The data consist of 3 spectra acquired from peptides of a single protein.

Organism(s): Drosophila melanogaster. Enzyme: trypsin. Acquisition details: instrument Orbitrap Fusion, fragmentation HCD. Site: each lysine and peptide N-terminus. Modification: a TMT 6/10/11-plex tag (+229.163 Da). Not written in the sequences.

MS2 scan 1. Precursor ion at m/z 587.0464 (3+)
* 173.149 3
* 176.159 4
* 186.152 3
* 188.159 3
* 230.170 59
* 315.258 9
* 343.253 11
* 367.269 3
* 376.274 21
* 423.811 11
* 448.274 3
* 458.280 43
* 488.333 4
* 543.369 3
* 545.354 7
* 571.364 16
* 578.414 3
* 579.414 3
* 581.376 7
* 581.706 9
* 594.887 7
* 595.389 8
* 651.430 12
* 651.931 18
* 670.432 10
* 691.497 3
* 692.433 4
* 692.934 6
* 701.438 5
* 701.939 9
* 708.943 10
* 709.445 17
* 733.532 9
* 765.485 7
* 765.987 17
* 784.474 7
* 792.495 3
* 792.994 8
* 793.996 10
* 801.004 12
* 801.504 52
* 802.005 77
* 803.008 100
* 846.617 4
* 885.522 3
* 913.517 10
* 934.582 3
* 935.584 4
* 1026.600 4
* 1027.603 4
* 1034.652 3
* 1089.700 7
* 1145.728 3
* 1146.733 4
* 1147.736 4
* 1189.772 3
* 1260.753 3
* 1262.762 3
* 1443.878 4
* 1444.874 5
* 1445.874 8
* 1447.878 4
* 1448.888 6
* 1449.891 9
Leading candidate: LDIVNEIKK, secure
Interpreted peaks: tag ion 230.170, b2+ 458.280, y1+ 376.274, y7++ isotope 651.931, b3+ 571.364, y7++ 651.430, b1+ 343.253, y3++ 423.811, b6+ 913.517, b4+ 670.432, y8++ 708.943, a1+ 315.258, p-NH3+++ isotope 581.706, y2+ 733.532, y6++ isotope 595.389, y6++ 594.887, y5++ 545.354, p-NH3+++ 581.376, b5+ 784.474, y5+ 1089.700, b7+ isotope 1027.603, b7+ 1026.600, y3+ 846.617, y4++ 488.333, b8++ 692.433, y2++ 367.269, a3+ 543.369, a6+ 885.522

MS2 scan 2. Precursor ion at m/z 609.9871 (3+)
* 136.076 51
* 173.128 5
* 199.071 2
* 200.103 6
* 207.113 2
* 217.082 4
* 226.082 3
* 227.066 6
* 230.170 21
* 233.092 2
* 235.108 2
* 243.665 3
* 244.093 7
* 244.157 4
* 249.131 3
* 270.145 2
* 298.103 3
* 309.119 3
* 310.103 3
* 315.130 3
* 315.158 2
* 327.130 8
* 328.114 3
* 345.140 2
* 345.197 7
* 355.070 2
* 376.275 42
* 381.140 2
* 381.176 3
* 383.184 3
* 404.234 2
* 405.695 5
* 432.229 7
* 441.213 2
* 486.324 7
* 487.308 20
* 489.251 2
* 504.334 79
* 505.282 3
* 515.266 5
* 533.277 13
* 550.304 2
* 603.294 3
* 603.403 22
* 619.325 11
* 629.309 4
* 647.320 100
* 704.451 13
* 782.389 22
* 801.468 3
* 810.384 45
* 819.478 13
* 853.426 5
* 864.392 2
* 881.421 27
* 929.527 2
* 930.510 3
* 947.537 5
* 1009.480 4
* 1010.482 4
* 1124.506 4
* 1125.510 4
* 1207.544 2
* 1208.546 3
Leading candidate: DSTNYAQDTVQK, secure
Interpreted peaks: b4+ 647.320, y2+ 504.334, immonium Y 136.076, b5+ 810.384, y1+ 376.275, b6+ 881.421, y3+ 603.403, a5+ 782.389, tag ion 230.170, y2-NH3+ 487.308, b3+ 533.277, y4+ 704.451, y5+ 819.478, a4+ 619.325, QDT-H2O internal 327.130, b2+ 432.229, QD internal 244.093, y2-H2O+ 486.324, b1+ 345.197, AQ internal 200.103, b3-H2O+ 515.266, a6+ 853.426, y6+ 947.537, b4-H2O+ 629.309, b8+ isotope 1125.510, y2-NH3++ 244.157, b7+ isotope 1010.482, b8+ 1124.506, DT internal 217.082, b7+ 1009.480, y5-H2O+ 801.468, AQD internal 315.130, b9-H2O+ isotope 1208.546, a3+ 505.282, y6-NH3+ 930.510, DT-H2O internal 199.071, b9-H2O+ 1207.544, QDT internal 345.140, b6-NH3+ 864.392, YA-CO internal 207.113, a2+ 404.234, YA internal 235.108, y6-H2O+ 929.527

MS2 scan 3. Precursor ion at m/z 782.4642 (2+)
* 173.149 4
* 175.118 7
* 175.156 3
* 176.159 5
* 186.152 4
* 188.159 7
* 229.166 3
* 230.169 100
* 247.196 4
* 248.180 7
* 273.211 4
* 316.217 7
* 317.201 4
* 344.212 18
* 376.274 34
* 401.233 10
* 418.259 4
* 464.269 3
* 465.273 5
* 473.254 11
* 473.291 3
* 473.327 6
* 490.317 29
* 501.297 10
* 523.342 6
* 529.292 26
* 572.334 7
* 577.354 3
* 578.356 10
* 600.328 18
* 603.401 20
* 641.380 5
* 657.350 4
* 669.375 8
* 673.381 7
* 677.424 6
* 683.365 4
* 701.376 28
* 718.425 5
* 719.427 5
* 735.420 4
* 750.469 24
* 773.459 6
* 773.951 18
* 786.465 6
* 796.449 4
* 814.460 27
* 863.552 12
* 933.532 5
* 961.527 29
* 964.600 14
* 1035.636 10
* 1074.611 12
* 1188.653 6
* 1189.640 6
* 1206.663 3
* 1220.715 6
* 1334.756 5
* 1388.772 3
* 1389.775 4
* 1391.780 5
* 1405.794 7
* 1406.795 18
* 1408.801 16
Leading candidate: NGQATLFINK, secure
Interpreted peaks: tag ion 230.169, y1+ 376.274, y2+ 490.317, b7+ 961.527, b5+ 701.376, b6+ 814.460, b3+ 529.292, y4+ 750.469, y3+ 603.401, b1+ 344.212, p-NH3++ 773.951, b4+ 600.328, y6+ 964.600, b8+ 1074.611, y5+ 863.552, y7+ 1035.636, a3+ 501.297, b2+ 401.233, a4+ 572.334, a5+ 673.381, a1+ 316.217, a6+ 786.465, y9+ 1220.715, p-H2O++ 773.459, b9+ 1188.653, a7+ 933.532, b6-H2O+ 796.449, b5-H2O+ 683.365, y2-NH3+ 473.291

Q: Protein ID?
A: Protein Obscurin (Obsc, A8DYP0).